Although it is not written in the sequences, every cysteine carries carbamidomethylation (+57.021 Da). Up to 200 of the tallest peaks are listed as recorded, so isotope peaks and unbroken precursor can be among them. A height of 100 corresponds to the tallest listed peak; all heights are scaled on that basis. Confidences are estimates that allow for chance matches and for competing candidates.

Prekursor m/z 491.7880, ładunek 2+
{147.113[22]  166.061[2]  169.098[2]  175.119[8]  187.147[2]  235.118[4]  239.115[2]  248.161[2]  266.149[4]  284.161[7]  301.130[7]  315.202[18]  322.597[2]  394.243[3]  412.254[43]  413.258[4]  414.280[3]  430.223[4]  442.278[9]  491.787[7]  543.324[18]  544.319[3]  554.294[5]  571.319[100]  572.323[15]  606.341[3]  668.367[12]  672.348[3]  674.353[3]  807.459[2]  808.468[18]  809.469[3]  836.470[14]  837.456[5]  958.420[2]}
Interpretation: RTLAEPPAK
Match probability: 0.99
Mods: none | Calculated mass: 981.5607 Da | Share of listed intensity explained: 83% | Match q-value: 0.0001 | Residues whose order the peaks leave open: R1-A4, P7-A8
Fragment matches: 147.113 [y1], 315.202 [y3], 412.254 [y4], 442.278 [b4], 571.319 [b5], 668.367 [b6], 836.470 [b8], 394.243 [y4-H2O], 554.294 [b5-NH3], 414.280 [a4], 543.324 [a5], 808.468 [a8], 491.787 [precursor(2+)], 169.098 [int(PA)], 266.149 [int(PPA)], 413.258 [y4 M+1], 572.323 [b5 M+1], 809.469 [a8 M+1]

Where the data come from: Material from Homo sapiens was analysed. Recorded for this sample: material: primary meningeal cells; extract: tryptic digest, total proteome. Proteins were digested with trypsin. Data acquired on Q Exactive HF.